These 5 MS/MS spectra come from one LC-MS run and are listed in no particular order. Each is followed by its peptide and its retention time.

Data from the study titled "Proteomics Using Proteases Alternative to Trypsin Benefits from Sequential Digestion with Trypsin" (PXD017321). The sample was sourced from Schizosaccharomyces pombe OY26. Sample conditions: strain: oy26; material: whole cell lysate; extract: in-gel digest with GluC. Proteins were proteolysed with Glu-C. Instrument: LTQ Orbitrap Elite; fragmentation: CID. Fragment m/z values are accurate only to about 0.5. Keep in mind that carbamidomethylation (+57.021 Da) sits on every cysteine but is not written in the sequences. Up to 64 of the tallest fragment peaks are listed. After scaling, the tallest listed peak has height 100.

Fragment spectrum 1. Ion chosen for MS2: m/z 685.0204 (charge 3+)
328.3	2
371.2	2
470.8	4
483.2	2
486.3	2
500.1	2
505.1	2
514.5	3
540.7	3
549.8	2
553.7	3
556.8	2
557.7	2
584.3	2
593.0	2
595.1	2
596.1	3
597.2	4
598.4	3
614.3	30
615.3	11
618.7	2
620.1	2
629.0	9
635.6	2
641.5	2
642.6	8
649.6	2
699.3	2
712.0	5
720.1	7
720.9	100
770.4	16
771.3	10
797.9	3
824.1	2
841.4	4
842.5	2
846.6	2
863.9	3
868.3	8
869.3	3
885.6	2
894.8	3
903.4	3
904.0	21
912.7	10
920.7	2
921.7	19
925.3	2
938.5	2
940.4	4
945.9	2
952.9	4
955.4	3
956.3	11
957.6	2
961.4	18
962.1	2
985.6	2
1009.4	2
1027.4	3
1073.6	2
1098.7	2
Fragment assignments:
y6: 614.3
y9: 955.4
b3: 328.3
b9: 940.4
b9²⁺: 470.8
b10: 1027.4
b14²⁺: 720.9
b17²⁺: 868.3
b18²⁺: 903.4
y5-NH3: 500.1
y6-H2O: 596.1
y7 or b7: 770.4
b19²⁺ or y19-H2O²⁺: 961.4
y6 13C: 615.3
Proposed peptide: LVDWGKAVASANARPPTADN 0.99
Retention time: 79.2 min

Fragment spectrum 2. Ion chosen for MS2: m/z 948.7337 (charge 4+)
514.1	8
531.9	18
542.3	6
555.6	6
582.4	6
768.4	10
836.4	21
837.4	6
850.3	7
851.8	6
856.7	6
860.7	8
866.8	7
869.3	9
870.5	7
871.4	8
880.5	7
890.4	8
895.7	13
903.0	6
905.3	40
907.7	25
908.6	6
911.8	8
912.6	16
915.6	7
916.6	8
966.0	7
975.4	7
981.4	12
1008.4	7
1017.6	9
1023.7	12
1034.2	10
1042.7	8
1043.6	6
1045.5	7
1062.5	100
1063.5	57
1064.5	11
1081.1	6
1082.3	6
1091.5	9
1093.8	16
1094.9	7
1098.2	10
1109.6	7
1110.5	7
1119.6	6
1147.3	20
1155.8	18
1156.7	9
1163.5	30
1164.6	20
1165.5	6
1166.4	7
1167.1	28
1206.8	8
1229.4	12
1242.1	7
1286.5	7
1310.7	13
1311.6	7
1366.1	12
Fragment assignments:
y6: 836.4
y8: 1062.5
y8²⁺: 531.9
y9: 1163.5
y9²⁺: 582.4
y10: 1310.7
y20²⁺: 1229.4
y28³⁺: 1093.8
b4: 514.1
b9: 1008.4
b10: 1109.6
b16²⁺: 895.7
b18²⁺: 1034.2
b19²⁺: 1098.2
b20²⁺: 1155.8
b24²⁺: 1366.1
y8-NH3: 1045.5
b10-H2O: 1091.5
y6 13C: 837.4
y8 13C: 1063.5
y9 13C: 1164.6
y10 13C: 1311.6
Proposed peptide: [Gln->pyro-Glu]-QIECPLKGVTLLNSPRYNKDTAFTPEERQKFE 0.99
Retention time: 89.8 min

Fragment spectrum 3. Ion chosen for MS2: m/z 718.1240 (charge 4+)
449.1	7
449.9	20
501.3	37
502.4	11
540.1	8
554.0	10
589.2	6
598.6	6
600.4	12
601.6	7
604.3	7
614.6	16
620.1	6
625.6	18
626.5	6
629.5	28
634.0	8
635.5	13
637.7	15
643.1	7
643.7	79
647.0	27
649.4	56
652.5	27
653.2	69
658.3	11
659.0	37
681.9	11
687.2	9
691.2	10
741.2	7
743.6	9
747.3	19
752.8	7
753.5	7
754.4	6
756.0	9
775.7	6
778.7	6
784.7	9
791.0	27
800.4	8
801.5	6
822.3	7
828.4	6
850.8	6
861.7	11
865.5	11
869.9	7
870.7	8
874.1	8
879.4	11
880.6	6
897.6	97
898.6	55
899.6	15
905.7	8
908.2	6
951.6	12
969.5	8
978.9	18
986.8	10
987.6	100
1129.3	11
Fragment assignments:
y4: 501.3
y5: 614.6
y7: 800.4
y8: 897.6
y19³⁺: 687.2
b5: 600.4
b10: 969.5
b11²⁺: 554.0
b12²⁺: 635.5
b14²⁺: 756.0
b15²⁺: 784.7
y4 13C: 502.4
y8 13C: 898.6
Proposed peptide: SVRAWPGGTGHYKLGGNYAPSVLPQKE 0.99
Retention time: 72.8 min

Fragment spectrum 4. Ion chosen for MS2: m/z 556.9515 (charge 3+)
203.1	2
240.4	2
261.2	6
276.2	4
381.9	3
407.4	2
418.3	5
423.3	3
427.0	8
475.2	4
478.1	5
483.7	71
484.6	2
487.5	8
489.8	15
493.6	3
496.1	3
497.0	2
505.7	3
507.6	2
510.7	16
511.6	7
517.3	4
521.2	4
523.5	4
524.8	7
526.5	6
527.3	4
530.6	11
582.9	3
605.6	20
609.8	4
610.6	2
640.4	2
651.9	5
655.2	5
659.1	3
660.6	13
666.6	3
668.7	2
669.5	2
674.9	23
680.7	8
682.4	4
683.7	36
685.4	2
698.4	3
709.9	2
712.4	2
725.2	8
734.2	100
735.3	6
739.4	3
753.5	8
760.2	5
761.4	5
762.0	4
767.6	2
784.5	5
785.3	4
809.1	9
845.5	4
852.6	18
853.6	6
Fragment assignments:
y5: 682.4
y6: 845.5
y9²⁺: 605.6
y11²⁺: 683.7
y12²⁺: 734.2
y12³⁺: 489.8
b2: 203.1
y12-H2O³⁺: 483.7
Proposed peptide: TTTGVHNLYKMFKE 0.99
Retention time: 65.4 min

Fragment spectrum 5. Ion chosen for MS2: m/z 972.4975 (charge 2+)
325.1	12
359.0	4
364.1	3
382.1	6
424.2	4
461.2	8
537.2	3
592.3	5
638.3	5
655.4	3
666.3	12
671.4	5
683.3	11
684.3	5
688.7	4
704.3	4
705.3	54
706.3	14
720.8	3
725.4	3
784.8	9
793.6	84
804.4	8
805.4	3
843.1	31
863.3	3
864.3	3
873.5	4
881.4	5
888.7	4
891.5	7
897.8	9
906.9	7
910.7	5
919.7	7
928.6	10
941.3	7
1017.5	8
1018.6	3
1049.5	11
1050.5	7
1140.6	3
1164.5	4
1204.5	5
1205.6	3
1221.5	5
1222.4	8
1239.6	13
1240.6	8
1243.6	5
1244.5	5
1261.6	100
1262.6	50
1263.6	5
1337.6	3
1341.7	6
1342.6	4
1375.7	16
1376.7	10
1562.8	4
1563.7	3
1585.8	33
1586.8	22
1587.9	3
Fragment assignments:
y3: 382.1
y6: 705.3
y7: 804.4
y8: 891.5
y10: 1049.5
y11: 1164.5
y12: 1261.6
y13: 1375.7
y15: 1585.8
y15²⁺: 793.6
y16²⁺: 843.1
b6: 683.3
b11: 1140.6
b12: 1239.6
b15: 1562.8
y3-H2O: 364.1
y8-H2O: 873.5
y12-H2O: 1243.6
b6-NH3: 666.3
b12-H2O: 1221.5
a6: 655.4
b6 13C: 684.3
y6 13C: 706.3
y7 13C: 805.4
y10 13C: 1050.5
b12 13C: 1240.6
y12-H2O 13C: 1244.5
y12 13C: 1262.6
y13 13C: 1376.7
b15 13C: 1563.7
y15 13C: 1586.8
Proposed peptide: VCVPLNPDTGSVPLIHPE 0.99
Retention time: 101.0 min